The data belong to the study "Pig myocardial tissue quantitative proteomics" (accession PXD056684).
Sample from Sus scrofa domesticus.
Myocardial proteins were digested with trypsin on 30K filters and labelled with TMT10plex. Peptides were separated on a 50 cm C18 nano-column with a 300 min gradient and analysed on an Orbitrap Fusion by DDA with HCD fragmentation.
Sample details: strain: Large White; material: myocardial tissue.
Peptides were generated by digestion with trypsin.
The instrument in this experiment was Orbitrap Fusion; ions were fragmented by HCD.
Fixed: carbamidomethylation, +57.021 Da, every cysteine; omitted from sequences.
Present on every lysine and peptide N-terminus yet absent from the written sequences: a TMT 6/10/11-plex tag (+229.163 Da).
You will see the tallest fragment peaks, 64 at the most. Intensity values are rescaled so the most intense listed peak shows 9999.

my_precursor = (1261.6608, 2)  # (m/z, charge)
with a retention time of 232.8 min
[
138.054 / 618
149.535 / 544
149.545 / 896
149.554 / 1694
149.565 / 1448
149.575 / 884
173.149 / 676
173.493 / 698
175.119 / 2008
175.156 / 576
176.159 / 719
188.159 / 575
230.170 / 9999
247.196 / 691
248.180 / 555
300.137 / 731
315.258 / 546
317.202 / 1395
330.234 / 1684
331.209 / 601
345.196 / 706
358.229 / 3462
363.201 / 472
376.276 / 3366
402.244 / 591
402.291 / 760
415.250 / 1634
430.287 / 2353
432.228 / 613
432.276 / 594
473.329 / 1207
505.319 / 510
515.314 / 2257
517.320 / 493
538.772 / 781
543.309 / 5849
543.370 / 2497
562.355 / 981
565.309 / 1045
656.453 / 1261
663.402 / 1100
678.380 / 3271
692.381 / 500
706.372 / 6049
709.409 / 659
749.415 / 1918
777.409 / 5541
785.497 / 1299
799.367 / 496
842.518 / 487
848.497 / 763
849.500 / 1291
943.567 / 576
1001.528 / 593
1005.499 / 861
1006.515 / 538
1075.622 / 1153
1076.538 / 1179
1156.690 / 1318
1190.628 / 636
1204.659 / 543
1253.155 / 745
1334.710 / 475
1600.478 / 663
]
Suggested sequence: QGQYAPMAIEEQVAVIYAGVR, fairly confident
Calculated mass: 2521.3202 Da | Mass error: -5.2 ppm | Cleavages seen: 14 of 20 | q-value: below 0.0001 | Observed mass: 2521.307 Da
Fragment matches: intact tag (230.17), b4 (706.37), b3 (543.31), b5 (777.41), b1 (358.23), a4 (678.38), a3 (515.31), y1 (175.12), a5 (749.42), a1 (330.23), b2 (415.25), b8 (1076.54), y10 (1075.62), y5 (565.31), b7 (1005.50), y8 (848.50), precursor-NH3^2+ (1253.16), APM internal (300.14), y3 (331.21), y4 (402.24), y11 (1204.66)
Probable co-eluting peptide: SLILEGTYTGTPPISVTWK, 2+, precursor 1261.22. Ions: y1 (376.28), b2 (430.29), b3 (543.37), y2 (562.36), b4 (656.45), y3 (663.40), b5 (785.50), b6 (842.52), y5 (849.50), b7 (943.57), y8 (1156.69)